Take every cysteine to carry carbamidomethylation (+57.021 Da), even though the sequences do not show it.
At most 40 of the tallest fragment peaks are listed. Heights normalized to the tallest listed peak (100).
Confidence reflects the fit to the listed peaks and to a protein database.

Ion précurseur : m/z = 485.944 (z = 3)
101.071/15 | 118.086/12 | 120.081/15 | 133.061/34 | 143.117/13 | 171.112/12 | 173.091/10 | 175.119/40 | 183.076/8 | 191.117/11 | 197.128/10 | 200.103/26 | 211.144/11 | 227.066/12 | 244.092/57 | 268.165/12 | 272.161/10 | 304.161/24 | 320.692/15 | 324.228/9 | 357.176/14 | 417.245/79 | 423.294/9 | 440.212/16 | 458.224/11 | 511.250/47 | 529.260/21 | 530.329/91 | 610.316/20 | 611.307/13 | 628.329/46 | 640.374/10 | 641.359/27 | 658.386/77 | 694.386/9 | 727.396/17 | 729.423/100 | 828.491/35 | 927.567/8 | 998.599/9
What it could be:
#1 DQLTAVVAQLLER	99%
PTMs: none; Calculated monoisotopic mass: 1454.8093 Da; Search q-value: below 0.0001; Measured neutral mass: 1454.810 Da; Order not shown by the fragments: D1-Q2
Fragment annotation: 175.12 y1, 304.16 y2, 417.25 y3, 530.33 y4, 658.39 y5, 729.42 y6, 828.49 y7, 927.57 y8, 998.60 y9, 244.09 b2, 357.18 b3, 458.22 b4, 529.26 b5, 628.33 b6, 727.40 b7, 640.37 y5-H2O, 641.36 y5-NH3, 320.69 y5-H2O++, 227.07 b2-NH3, 440.21 b4-H2O, 511.25 b5-H2O, 610.32 b6-H2O, 611.31 b6-NH3, 143.12 int(AV-CO), 171.11 int(AV), 173.09 int(TA), 200.10 int(AQ), 272.16 int(TAV), 101.07 imm Q

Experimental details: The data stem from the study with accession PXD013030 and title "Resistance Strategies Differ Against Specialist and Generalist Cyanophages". The sample: organism: Synechococcus; treatment: uninfected. Protein cleavage by trypsin. Instrument: Q Exactive; fragmentation: HCD.